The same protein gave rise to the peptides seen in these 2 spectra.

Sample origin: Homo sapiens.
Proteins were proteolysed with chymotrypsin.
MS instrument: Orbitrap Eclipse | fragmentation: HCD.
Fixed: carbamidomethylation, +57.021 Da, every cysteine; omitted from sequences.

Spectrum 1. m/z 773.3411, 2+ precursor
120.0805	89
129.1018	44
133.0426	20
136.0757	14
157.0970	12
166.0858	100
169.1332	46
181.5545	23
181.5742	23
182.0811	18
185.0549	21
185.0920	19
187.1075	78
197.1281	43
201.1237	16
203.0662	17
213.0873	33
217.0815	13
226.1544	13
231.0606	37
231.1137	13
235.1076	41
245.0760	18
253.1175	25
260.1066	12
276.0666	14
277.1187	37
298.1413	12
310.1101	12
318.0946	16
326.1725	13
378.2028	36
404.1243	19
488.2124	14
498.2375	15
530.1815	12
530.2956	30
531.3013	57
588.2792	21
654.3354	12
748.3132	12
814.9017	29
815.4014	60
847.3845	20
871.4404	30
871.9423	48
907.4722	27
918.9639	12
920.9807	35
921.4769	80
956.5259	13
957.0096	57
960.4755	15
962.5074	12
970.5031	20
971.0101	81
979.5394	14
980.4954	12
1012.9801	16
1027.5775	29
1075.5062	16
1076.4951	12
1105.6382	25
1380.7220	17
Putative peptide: CKEAVCVIDMSSF
ID confidence: confident
Labelled peaks: 120.0805 Imm-F, 133.0426 a1, 166.0858 y1, 235.1076 y2-H2O, 253.1175 y2, 588.2792 b5, 748.3132 b6, 847.3845 b7, 960.4755 b8, 1075.5062 b9

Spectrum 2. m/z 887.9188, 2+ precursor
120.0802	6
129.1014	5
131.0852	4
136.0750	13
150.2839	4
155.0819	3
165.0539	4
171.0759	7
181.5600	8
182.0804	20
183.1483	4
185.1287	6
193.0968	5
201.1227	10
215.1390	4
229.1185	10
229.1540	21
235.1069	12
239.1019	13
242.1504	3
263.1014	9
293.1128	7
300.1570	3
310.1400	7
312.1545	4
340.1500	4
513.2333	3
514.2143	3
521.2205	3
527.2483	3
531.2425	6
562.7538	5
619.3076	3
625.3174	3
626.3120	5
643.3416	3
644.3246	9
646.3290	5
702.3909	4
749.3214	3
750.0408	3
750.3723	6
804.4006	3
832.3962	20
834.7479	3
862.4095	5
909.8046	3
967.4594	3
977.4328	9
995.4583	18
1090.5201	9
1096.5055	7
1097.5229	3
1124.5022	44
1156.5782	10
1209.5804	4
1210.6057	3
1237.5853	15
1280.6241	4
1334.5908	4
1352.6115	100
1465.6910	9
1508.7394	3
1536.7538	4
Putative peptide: DFINRGEYEIDIAGY
ID confidence: confident
Labelled peaks: 120.0802 Imm-F, 136.0750 Imm-Y, 182.0804 y1, 185.1287 int IA, 201.1227 int ID-CO, 229.1185 int ID, 235.1069 a2, 239.1019 y2, 242.1504 int IAG, 263.1014 b2, 293.1128 int EY, 300.1570 int DIA, 310.1400 y3, 521.2205 int YEID, 562.7538 b9^2, 646.3290 b5, 804.4006 a7, 832.3962 b7, 967.4594 a8, 995.4583 b8, 1096.5055 a9, 1124.5022 b9, 1237.5853 b10, 1334.5908 b11-H2O, 1352.6115 b11, 1465.6910 b12, 1508.7394 a13, 1536.7538 b13

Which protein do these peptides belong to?
Pyruvate dehydrogenase phosphatase regulatory subunit, mitochondrial (PDPR, Q8NCN5).

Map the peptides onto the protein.
CKEAVCVIDMSSF (517-529), DFINRGEYEIDIAGY (833-847).

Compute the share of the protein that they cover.
Coverage = 28/879 residues = 3%.